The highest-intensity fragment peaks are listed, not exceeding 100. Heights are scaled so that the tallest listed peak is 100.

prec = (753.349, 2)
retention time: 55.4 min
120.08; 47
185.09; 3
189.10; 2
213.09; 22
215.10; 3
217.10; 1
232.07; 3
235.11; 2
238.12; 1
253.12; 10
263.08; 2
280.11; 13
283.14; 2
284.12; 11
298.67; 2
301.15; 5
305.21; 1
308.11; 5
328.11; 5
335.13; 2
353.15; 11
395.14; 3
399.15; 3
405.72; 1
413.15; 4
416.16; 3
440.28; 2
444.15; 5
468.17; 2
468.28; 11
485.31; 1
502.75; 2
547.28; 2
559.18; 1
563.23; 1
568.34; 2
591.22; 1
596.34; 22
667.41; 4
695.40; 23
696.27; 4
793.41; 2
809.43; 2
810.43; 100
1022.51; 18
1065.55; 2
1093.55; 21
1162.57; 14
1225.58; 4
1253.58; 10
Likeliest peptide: (tmtpro)-YQVDPDAC(cam)FS
Estimated confidence: 99%
Runners-up: nothing close
Elemental formula: C60[13C]7H97N13[15N]2O22S
Matched intensity: 87%
Bonds covered: 7 of 9
Protein's organism: Mus musculus
Measured neutral mass: 1504.683 Da
Peptide ends: one end was not made by the enzyme
Assigned peaks: F immonium (120.08), internal DP-28 (185.09), internal DP (213.09), internal VD (215.10), internal AC(cam) (232.07), y2-18 (235.11), y2 (253.12), internal C(cam)F-28 (280.11), internal PDA (284.12), whole tag (305.21), internal C(cam)F (308.11), internal DPD (328.11), y3-18 (395.14), internal DPDA (399.15), y3 (413.15), a1 (440.28), internal PDAC(cam) (444.15), b1 (468.28), a2 (568.34), internal PDAC(cam)F (591.22), b2 (596.34), a3 (667.41), b3 (695.40), y6 (696.27), b4-17 (793.41), b4 (810.43), b6 (1022.51), a7 (1065.55), b7 (1093.55), a8 (1225.58), b8 (1253.58)

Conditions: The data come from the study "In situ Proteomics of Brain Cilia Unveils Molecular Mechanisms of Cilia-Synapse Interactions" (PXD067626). Sample organism: Mus musculus. Sample conditions: extract: streptavidin-enriched biotinylated proteins; fraction: fraction 2. The peptides result from digestion with trypsin. Fragmentation used: HCD.